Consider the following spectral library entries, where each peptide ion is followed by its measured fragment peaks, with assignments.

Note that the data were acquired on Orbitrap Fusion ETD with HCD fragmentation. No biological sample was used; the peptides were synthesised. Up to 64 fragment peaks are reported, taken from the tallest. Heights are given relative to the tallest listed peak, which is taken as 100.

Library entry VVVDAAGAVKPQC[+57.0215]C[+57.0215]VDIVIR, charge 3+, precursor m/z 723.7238
BEGIN PEAKS
101.071=10 immonium Q
110.071=13
120.081=17
129.102=53
136.076=22
147.113=12
171.113=16 internal AV
171.149=67 a2
175.119=18 y1
197.129=11
199.144=66 b2
200.103=10 internal AAG
216.098=51
226.119=10 internal PQ
228.135=10 internal GAV
228.171=12 internal VK
231.098=12
261.156=11
284.198=13
286.138=20 internal VDA
299.173=12 internal AGAV
329.183=51
357.179=15 internal VDAA
385.209=16 internal VVDA
390.200=11
456.214=16
485.238=16
500.359=15 y4
626.360=12
630.316=29 y10²⁺
632.329=10
666.345=10
694.366=37 y11²⁺
714.363=14
714.874=20
730.403=10
743.901=14 y12²⁺
760.388=13
776.395=12
779.416=24 y13²⁺
800.428=16
807.927=84 y14²⁺
830.456=11
839.462=100
843.446=61 y15²⁺
878.958=47 y16²⁺
879.471=33 y16²⁺ iso1
889.452=10
899.489=11
920.994=13
921.501=17
926.976=24
936.479=77 y17²⁺
943.477=11
946.478=18
986.011=89 y18²⁺
993.480=10
1012.580=10
1034.522=16 y8
1061.515=23
1162.554=36
1222.713=36
1259.625=92 y10
1387.727=12 y11
END PEAKS
Estimated probability: 0.99

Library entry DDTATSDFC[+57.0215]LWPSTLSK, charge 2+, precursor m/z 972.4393
BEGIN PEAKS
129.102=1 y1-H2O
147.112=3 y1
147.455=1
173.092=3 internal TA
178.202=1
178.221=4
231.061=5 b2
234.145=9 y2
268.128=1 internal PST-H2O
286.105=2
286.138=1 internal PST
304.114=3 a3
314.099=14 b3-H2O
332.109=10 b3
347.228=5 y3
357.142=3
385.135=10 b4-H2O
399.223=3 internal PSTL
403.146=5 b4
423.134=1 internal DFC[+57.0215]
445.207=1
448.279=4 y4
458.187=3
476.198=1 a5
486.183=4 b5-H2O
486.255=3 internal PSTLS
504.194=7 b5
504.268=1
535.308=4 y5
573.215=3 b6-H2O
614.356=4 y6-H2O
623.257=1
632.361=100 y6
688.249=3 b7-H2O
706.262=3 b7
724.299=1
751.373=1
765.296=1
801.423=1 y7-NH3
809.325=1
818.442=27 y7
835.314=3 b8-H2O
853.324=3 b8
931.524=9 y8
963.990=2
995.350=3 b9-H2O
1091.558=9 y9
1108.433=3 b10-H2O
1126.435=3 b10
1238.628=9 y10
1295.504=1
1312.508=1 b11
1353.637=5 y11
1354.662=6 y11 iso1
1355.649=3 y11 iso2
1440.676=8 y12
1441.699=8 y12 iso1
1442.679=4 y12 iso2
1541.741=5 y13
1542.732=5 y13 iso1
END PEAKS
Estimated probability: 0.99